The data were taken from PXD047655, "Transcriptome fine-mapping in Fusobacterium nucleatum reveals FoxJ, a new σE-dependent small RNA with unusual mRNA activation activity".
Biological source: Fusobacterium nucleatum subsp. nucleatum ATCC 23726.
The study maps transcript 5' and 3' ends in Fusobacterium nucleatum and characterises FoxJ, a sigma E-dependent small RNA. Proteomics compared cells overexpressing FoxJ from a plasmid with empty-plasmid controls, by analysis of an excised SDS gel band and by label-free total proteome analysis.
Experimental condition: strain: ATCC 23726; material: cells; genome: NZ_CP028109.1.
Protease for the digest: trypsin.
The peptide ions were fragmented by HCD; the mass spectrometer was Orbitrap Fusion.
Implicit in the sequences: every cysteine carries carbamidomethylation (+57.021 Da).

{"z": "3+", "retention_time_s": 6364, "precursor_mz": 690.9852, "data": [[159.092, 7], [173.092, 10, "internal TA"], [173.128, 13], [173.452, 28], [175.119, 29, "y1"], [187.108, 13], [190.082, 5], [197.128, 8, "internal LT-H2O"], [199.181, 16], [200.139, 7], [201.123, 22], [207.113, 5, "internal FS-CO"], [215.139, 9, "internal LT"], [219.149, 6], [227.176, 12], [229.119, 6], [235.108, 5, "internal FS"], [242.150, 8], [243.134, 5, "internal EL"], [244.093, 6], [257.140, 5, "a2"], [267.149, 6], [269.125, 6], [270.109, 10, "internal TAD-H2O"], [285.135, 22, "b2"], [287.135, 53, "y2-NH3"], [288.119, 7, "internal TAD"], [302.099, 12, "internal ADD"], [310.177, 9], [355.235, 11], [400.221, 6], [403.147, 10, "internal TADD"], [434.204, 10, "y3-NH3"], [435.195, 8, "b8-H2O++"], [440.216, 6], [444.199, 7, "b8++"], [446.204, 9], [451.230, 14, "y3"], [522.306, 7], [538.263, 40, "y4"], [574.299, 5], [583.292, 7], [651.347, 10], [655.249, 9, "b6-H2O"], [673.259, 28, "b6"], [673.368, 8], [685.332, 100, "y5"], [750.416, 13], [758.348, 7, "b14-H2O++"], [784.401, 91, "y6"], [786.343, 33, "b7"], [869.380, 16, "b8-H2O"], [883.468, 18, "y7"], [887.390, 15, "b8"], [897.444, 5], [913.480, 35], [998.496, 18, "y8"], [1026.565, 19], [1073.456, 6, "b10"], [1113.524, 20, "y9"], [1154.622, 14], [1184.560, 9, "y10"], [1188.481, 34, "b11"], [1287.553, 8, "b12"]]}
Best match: FHDGSELTADDVVFSFER [firm]
Theoretical neutral mass: 2069.9330 Da | Mass error: +0.3 ppm | Cleavages seen: 12 of 17 | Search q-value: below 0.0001 | Taxon: Fusobacterium nucleatum | Precursor neutral mass: 2069.934 Da
Probably mixed in: LLQIYVEAIYR, charge 2, m/z 690.90; its peaks: b2 227.176, b3 355.235, y4 522.306, y5 651.347, y6 750.416, y7 913.480, y8 1026.565, y9 1154.622